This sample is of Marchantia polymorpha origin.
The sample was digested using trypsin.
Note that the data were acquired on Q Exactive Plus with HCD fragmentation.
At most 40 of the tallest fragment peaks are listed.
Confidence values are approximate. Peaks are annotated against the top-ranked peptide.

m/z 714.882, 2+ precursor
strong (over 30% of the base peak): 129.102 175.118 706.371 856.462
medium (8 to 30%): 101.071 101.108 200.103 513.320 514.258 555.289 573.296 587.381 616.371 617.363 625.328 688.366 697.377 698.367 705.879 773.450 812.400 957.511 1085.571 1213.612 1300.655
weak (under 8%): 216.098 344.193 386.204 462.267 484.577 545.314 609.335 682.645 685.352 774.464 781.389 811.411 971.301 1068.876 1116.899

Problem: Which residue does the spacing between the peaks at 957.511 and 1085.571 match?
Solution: The difference is 128.060, which corresponds to glutamine (Q), residue mass 128.059.

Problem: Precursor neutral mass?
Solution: Subtract 1.00728 from the m/z and multiply the result by 2: 1427.749 Da.

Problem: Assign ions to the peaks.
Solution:
imm Q	101.071
a1	101.108
y1	175.118
internal-AQ	200.103
internal-SQ	216.098
b3	344.193
b5-H2O	555.289
b5	573.296
y7	688.366
p-H2O++	705.879
p-NH3++	706.371
y9	856.462
y10	957.511
y11	1085.571
y12	1213.612
y13	1300.655

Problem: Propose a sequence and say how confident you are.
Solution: KSQQTPAAAQATAR
Match confidence: secure, 99%

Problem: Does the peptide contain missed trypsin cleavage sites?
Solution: 1, namely after K1.

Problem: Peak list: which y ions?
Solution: y1, y7, y9, y10, y11, y12 and y13.

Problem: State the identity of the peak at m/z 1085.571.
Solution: The signal at m/z 1085.571 corresponds to y11, namely the last 11 residues (QTPAAAQATAR), charge 1+.